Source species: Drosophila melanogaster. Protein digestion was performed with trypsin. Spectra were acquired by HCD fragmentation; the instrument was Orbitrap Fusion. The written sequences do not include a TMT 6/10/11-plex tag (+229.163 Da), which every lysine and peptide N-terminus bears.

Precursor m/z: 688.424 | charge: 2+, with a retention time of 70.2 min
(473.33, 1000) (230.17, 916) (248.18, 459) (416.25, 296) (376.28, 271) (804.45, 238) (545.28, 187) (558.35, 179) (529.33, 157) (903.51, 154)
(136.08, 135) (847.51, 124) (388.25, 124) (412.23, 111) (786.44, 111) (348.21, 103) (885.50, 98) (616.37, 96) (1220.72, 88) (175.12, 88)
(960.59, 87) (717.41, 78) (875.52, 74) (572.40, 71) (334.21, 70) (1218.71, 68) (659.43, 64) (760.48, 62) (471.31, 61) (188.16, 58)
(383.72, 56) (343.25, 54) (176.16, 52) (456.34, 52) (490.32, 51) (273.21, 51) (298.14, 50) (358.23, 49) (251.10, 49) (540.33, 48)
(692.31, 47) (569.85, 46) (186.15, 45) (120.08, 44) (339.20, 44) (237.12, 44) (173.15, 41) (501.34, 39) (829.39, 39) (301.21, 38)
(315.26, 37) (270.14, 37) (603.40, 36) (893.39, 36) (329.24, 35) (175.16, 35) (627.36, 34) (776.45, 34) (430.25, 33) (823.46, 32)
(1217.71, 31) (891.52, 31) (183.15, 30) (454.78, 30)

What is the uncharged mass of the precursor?
Taking the proton mass 1.00728 off the m/z and then multiplying by 2 gives 1374.833 Da.

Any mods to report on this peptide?
No reportable modification.

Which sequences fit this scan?
WLSTSVPK
Conf.: almost certain

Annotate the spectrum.
230.17 = cleaved tag, 376.28 = y1, 388.25 = a1, 416.25 = b1, 473.33 = y2, 501.34 = a2, 529.33 = b2, 572.40 = y3, 616.37 = b3, 659.43 = y4, 717.41 = b4, 760.48 = y5, 776.45 = a5, 786.44 = b5-H2O, 804.45 = b5, 847.51 = y6, 875.52 = a6, 885.50 = b6-H2O, 903.51 = b6, 960.59 = y7